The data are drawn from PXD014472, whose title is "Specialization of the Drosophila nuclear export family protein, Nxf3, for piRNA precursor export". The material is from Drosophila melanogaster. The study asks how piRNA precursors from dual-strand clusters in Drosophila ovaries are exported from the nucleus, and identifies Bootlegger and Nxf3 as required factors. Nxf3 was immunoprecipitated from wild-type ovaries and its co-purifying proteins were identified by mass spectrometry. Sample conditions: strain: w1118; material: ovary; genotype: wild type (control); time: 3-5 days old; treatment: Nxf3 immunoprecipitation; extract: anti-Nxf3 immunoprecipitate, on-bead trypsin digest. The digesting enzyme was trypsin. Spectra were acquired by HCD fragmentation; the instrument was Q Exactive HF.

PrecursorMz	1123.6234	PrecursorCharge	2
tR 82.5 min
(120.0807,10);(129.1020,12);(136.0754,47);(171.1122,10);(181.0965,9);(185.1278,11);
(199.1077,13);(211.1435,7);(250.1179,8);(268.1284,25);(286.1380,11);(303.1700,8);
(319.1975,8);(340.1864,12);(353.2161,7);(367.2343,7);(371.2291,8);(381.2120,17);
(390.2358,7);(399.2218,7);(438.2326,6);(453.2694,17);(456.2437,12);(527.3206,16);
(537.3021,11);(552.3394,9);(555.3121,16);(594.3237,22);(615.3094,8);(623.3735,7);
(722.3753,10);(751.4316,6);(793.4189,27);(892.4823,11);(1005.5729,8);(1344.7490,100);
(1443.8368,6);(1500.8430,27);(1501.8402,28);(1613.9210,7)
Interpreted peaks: {"y3": 319.1975, "y4": 390.2358, "y5": 537.3021, "y6": 594.3237, "y7": 722.3753, "y8": 793.4189, "y9": 892.4823, "y10": 1005.5729, "y13": 1344.7490, "y15": 1500.8430, "y16": 1613.9210, "b2": 185.1278, "y1-H2O": 129.1020, "b6-H2O": 615.3094, "int(IG)": 171.1122, "int(PT-H2O)": 181.0965, "int(PT)": 199.1077, "int(PL)": 211.1435, "int(PTS-H2O)": 268.1284, "int(PTS)": 286.1380, "int(PLE)": 340.1864, "int(IGVP)": 367.2343, "int(PTSI)": 399.2218, "int(PLEL)": 453.2694, "int(PTSIG)": 456.2437, "int(PLELV)": 552.3394, "int(PTSIGV)": 555.3121, "int(PLELVA)": 623.3735, "F immonium": 120.0807, "Y immonium": 136.0754, "y15 iso1": 1501.8402}
Best hit: LAYPTSIGVPLELVAQGFAATK
Reliability: 0.99
Modified residues: none
Formula: C105H168N24O30
Calculated monoisotopic mass: 2245.2358 Da
Matched intensity: 86%
Bonds covered: 12 of 21
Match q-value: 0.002
Order not fixed by the main ion series: L1-A2, Y3-S6, G8-V9, P10-E12, A20-K22